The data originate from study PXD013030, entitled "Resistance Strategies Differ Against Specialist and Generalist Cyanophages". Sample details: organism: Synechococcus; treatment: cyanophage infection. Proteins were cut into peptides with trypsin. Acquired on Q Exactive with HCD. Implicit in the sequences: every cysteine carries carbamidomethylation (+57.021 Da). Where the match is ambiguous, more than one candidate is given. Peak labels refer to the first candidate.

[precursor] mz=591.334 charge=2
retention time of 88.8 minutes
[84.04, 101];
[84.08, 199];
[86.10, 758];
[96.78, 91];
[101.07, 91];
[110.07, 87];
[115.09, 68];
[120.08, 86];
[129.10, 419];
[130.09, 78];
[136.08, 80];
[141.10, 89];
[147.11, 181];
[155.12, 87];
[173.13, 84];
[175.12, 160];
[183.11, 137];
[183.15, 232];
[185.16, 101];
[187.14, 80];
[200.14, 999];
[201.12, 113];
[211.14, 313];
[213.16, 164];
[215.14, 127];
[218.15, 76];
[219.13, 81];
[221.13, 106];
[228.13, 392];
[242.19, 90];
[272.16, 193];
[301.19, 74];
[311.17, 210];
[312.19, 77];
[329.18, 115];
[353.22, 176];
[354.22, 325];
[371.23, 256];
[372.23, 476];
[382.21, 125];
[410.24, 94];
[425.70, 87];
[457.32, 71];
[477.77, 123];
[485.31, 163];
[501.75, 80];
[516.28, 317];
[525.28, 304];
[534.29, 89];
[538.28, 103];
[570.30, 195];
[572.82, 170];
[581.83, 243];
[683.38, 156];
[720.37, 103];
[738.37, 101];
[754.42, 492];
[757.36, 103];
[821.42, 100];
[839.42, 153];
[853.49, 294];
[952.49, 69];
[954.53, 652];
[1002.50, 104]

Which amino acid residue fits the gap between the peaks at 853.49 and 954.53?
The gap amounts to 101.04; the matching residue is threonine (T) at residue mass 101.05.

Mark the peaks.
147.11 → y(1) +K
218.15 → y(2) +A
570.30 → y(6)
683.38 → y(7) +L
754.42 → y(8) +A
853.49 → y(9) +V
954.53 → y(10) +T
477.77 → y(10)++
228.13 → b(2) +NI
329.18 → b(3) +T
129.10 → y(1)-H2O
130.09 → y(1)-NH3
201.12 → y(2)-NH3
272.16 → y(3)-NH3
311.17 → b(3)-H2O
410.24 → b(4)-H2O
200.14 → a(2)
187.14 → internal IT-CO
215.14 → internal IT
84.08 → Imm-K-NH3
86.10 → Imm-L/I
110.07 → Imm-H

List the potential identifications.
NITVALGHSAAK
How sure: 99%